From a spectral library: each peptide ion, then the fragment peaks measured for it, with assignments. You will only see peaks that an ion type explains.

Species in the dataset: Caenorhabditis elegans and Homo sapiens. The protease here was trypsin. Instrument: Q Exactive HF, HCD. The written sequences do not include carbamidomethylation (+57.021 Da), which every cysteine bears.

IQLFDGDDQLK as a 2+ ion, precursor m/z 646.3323
101.071   18 imm Q
120.081   63 imm F
129.103   32 y1-H2O
130.087   18 y1-NH3
147.113   38 y1
214.155   18 a2
225.123   27 b2-NH3
242.150   100 b2
260.197   10 y2
355.234   11 b3
357.178   8 int DQL
371.230   10 y3-NH3
503.281   16 y4
675.331   27 y6
790.358   23 y7
937.429   28 y8
1050.514   31 y9
Confidence: 99%

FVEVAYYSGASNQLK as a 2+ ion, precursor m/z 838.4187
120.081   69 imm F
129.103   70 y1-H2O
130.087   11 y1-NH3
136.076   45 imm Y
147.113   20 y1
171.112   6 int VA
201.123   19 int VE-CO
216.098   10 int SGA
219.149   100 a2
229.118   24 int VE
243.109   7 int NQ
247.144   83 b2
300.156   15 int EVA
328.187   11 int VEV
330.138   8 int SNQ
334.176   8 int VAY
348.194   6 a3
376.186   69 b3
388.254   8 y3
475.258   13 b4
502.296   9 y4
589.332   15 y5
660.363   8 y6
717.395   20 y7
804.423   37 y8
967.485   34 y9
1130.554   35 y10
1201.586   42 y11
1300.638   9 y12
1429.680   10 y13
Confidence: 99%

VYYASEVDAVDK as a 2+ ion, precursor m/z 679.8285
102.055   6 imm E
129.103   13 y1-H2O
130.086   7 y1-NH3
136.076   100 imm Y
147.113   16 y1
207.113   14 int YA-CO
217.082   5 int SE
235.107   9 int YA
235.144   60 a2
262.140   10 y2
263.139   32 b2
286.139   6 int VDA
299.139   9 int YY-CO
316.149   2 int SEV
327.134   5 int YY
361.209   5 y3
387.187   2 int ASEV
398.175   2 int YYA
426.201   4 b3
431.180   3 int SEVD
432.245   9 y4
547.272   8 y5
646.341   7 y6
775.385   3 y7
862.418   15 y8
933.455   16 y9
1096.515   17 y10
1259.589   2 y11
Confidence: 99%

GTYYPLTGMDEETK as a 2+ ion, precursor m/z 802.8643
129.103   6 y1-H2O
130.086   3 y1-NH3
136.076   100 imm Y
141.066   3 b2-H2O
147.113   6 y1
159.076   3 b2
183.149   11 int PL-CO
211.144   7 int PL
215.138   2 int LT
233.129   3 int YP-CO
237.123   12 int TY-CO
248.160   7 y2
261.124   4 int YP
265.118   4 int TY
304.129   57 b3-H2O
312.192   4 int PLT
322.140   11 b3
500.251   2 int PLTGM
506.247   6 y4
551.757   3 y10-H2O++
560.765   6 y10++
621.274   4 y5
809.334   11 y7
910.382   17 y8
1023.468   7 y9
1102.509   5 y10-H2O
1120.520   40 y10
1283.583   3 y11
Confidence: 99%

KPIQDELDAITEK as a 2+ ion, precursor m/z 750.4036
129.103   93 y1-H2O
130.087   44 y1-NH3
147.113   100 y1
183.149   45 int PI-CO
197.129   21 int IT-H2O
201.123   49 int LD-CO
211.144   19 int PI
215.140   14 int IT
216.099   9 int QD-CO
226.155   25 b2
229.120   11 int LD
231.098   10 int TE
242.150   9 int IQ
244.094   13 int QD
258.144   35 y2-H2O
276.156   29 y2
321.228   26 b3-H2O
339.202   9 int PIQ
339.241   17 b3
377.203   61 y3
450.275   9 b4-NH3
454.233   10 int PIQD
561.326   30 y5
676.348   12 y6
686.355   24 y12++
741.398   24 prec-H2O++
741.898   31 prec-NH3++
918.486   9 y8
939.489   22 b8
1010.519   32 b9
1033.510   14 y9
1123.597   21 b10
1144.548   13 y10-NH3
1161.561   24 y10
1274.661   16 y11
1371.707   16 y12
Confidence: 99%